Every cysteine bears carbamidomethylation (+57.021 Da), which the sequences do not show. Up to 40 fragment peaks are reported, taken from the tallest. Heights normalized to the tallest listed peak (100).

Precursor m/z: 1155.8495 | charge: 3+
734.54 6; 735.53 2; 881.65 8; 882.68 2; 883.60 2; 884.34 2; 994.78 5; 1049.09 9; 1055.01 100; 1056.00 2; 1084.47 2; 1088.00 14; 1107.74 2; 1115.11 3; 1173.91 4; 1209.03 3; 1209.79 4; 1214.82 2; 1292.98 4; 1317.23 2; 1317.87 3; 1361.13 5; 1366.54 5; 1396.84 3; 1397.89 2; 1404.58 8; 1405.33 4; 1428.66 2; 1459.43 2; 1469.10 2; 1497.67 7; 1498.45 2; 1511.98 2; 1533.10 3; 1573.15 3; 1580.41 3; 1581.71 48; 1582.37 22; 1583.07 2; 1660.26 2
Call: GFVPAGESSSEAGGEN(deam)YKDADECLLFGQEICK - likely
Neutral mass: 3464.527 Da
Assigned peaks:
ion	m/z
y6	734.54
y6 M+1	735.53
y7	881.65
y7 M+1	882.68
y8	994.78
y29-H2O(3+)	1049.09
y29(3+)	1055.01
y30(3+)	1088.00
y9	1107.74
y21(2+)	1209.79
y23(2+)	1317.87
y24(2+)	1361.13
y11	1396.84
y11 M+1	1397.89
y25(2+)	1404.58
y27(2+)	1497.67
b30(2+)	1580.41
y29(2+)	1581.71

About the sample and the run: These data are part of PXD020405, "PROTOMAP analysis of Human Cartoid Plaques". The sample derives from Homo sapiens. The sample was digested using trypsin. Fragmentation method: CID. Fragment masses are of low resolution, good to about 0.5 m/z.